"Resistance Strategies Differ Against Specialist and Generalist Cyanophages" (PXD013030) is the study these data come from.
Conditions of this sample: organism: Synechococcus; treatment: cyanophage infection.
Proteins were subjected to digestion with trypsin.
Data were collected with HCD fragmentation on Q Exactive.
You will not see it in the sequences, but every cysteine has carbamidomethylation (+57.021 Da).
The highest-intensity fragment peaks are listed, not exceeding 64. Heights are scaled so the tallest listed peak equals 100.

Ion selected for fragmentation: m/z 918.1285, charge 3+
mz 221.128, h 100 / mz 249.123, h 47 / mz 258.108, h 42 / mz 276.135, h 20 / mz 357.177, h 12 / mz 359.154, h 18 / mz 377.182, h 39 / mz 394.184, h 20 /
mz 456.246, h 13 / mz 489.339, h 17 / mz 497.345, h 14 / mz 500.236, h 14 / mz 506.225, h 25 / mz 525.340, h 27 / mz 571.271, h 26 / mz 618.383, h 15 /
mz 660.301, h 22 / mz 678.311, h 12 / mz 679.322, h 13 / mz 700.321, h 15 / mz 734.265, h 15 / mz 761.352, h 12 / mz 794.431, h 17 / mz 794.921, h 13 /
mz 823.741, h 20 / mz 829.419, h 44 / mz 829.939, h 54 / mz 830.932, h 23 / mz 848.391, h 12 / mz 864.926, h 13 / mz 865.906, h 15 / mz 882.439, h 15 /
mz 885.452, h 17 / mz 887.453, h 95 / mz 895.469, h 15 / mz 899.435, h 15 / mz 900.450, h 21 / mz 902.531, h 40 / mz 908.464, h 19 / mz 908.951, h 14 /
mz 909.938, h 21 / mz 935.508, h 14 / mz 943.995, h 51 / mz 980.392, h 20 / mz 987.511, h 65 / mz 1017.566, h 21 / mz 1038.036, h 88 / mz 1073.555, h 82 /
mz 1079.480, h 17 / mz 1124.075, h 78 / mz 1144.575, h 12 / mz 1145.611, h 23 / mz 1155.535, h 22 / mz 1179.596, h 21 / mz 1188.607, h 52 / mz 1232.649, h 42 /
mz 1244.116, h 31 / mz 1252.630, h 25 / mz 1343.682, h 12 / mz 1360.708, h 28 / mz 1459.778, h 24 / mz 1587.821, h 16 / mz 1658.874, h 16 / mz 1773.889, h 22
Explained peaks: y4 at 489.339, y5 at 618.383, y8 at 902.531, y9 at 1017.566, y10 at 1145.611, y11 at 1232.649, y12 at 1360.708, y13 at 1459.778, y14 at 1587.821, y15 at 1658.874, y15^2 at 829.939, y16 at 1773.889, y16^2 at 887.453, y17^2 at 943.995, y18^2 at 987.511, y19^2 at 1038.036, y20^2 at 1073.555, y21^2 at 1124.075, y22^2 at 1188.607, y23^2 at 1252.630, b2 at 249.123, b3 at 377.182, b4 at 506.225, b6 at 678.311, y12-NH3 at 1343.682, y22-H2O^2 at 1179.596, y23-NH3^2 at 1244.116, b6-H2O at 660.301, b7-H2O at 761.352, a2 at 221.128, internal QE at 258.108, internal FQ at 276.135, internal QVE at 357.177, internal QET at 359.154
ID: TFQETATSLN[Deamidated]AQVQSQDGQVETLKK
Posterior probability: 0.99
PTMs: deamidation on N10
Formula: C116H190N32O45
Calculated monoisotopic mass: 2751.3563 Da
Mass error: +2.7 ppm
Cleavages seen: 18 of 24
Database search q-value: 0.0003